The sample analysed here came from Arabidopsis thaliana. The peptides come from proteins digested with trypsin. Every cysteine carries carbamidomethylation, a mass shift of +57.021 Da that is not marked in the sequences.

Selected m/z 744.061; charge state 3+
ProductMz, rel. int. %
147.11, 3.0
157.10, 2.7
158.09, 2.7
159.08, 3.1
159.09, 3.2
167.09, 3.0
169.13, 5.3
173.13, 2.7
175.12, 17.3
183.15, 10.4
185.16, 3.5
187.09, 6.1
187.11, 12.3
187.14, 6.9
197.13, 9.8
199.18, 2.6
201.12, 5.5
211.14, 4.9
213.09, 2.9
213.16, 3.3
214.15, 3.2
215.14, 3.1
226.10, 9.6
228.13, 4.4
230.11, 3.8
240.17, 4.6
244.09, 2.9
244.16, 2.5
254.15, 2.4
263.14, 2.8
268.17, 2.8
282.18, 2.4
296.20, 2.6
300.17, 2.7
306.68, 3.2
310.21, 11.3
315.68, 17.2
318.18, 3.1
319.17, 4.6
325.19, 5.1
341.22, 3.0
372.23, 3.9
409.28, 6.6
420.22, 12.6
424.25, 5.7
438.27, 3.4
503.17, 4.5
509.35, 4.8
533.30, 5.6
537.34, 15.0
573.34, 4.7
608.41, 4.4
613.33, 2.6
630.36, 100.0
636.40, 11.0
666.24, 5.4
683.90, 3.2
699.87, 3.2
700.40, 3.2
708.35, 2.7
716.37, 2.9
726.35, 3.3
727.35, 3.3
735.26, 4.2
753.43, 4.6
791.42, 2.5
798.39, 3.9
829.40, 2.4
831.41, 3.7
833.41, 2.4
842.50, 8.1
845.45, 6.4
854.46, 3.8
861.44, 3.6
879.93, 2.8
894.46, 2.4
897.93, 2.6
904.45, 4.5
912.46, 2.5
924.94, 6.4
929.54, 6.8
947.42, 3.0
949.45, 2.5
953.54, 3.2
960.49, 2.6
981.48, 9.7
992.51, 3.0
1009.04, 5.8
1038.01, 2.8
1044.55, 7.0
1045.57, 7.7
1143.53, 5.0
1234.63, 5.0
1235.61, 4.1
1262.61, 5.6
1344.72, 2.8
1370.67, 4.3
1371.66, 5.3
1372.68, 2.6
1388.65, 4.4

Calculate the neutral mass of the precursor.
Evaluating 3 × (m/z − 1.00728) gives 2229.161 Da.

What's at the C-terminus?
R, that is, arginine.

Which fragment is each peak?
- 157.10: int GV
- 158.09: y1-NH3
- 159.08: int TG
- 169.13: int VP-CO
- 175.12: y1
- 183.15: int IP-CO
- 185.16: int VL-CO
- 187.11: int SV
- 187.14: int LT-CO
- 197.13: int VP
- 211.14: int IP
- 213.16: int VL
- 215.14: int LT
- 228.13: b3
- 244.09: int DQ
- 254.15: int GVP
- 263.14: int VY
- 296.20: int VPV
- 306.68: y6-H2O++
- 310.21: int PVL
- 315.68: y6++
- 319.17: y3
- 325.19: b4
- 372.23: y7++
- 409.28: int VPVL
- 420.22: y4
- 424.25: b5
- 533.30: y5
- 537.34: b6
- 608.41: a7
- 613.33: y6-NH3
- 630.36: y6
- 636.40: b7
- 842.50: y8
- 929.54: y9
- 1370.67: b14-H2O

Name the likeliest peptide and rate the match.
AGVPVLVYSGDQDSVIPLTGSR
Match confidence: 99%
Other possibilities: -

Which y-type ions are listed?
y1, y3, y4, y5, y6, y7, y8 and y9.

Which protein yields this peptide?
Serine carboxypeptidase-like 45 (SCPL45, Q93Y09), residues 365 to 386; it is shared, with other genes numbering 4.